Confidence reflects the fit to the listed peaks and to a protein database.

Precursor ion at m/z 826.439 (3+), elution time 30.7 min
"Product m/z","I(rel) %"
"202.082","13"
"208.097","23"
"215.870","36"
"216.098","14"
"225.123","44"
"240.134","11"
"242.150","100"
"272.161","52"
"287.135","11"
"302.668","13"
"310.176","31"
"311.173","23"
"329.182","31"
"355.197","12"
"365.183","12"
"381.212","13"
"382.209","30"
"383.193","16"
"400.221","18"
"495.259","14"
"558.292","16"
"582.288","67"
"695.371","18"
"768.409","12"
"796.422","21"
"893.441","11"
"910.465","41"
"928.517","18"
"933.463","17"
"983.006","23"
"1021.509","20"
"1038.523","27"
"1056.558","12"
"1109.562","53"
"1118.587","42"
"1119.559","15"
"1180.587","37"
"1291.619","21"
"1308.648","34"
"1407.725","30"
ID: LQSALVNSEKVQAAQNTISNAYK
Estimated probability: 0.99
Modifications: none; Formula: C106H177N31O37; Calculated monoisotopic mass: 2476.2922 Da; Bonds covered: 18 of 22; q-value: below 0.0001; Protein: Sj ts4 protein (EmuJ_000393000, A0A068XWY5); Position in protein: 152-174; Taxon: Echinococcus multilocularis; Residues the ladder does not order: L1-Q2, N7-E9, Y22-K23
Identified fragments:
* 310.18 = y(2)
* 381.21 = y(3)
* 495.26 = y(4)
* 582.29 = y(5)
* 695.37 = y(6)
* 796.42 = y(7)
* 910.47 = y(8)
* 1038.52 = y(9)
* 1109.56 = y(10)
* 1180.59 = y(11)
* 1308.65 = y(12)
* 1407.73 = y(13)
* 768.41 = y(14)^2+
* 933.46 = y(17)^2+
* 983.01 = y(18)^2+
* 1118.59 = y(21)^2+
* 242.15 = b(2)
* 329.18 = b(3)
* 400.22 = b(4)
* 893.44 = y(8)-NH3
* 1021.51 = y(9)-NH3
* 1291.62 = y(12)-NH3
* 225.12 = b(2)-NH3
* 311.17 = b(3)-H2O
* 382.21 = b(4)-H2O
* 383.19 = b(4)-NH3
* 202.08 = internal-NS
* 216.10 = internal-QS
* 272.16 = internal-SAL
* 287.14 = internal-QSA

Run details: The material is from Echinococcus multilocularis. The protease here was trypsin. Fragmentation method: HCD.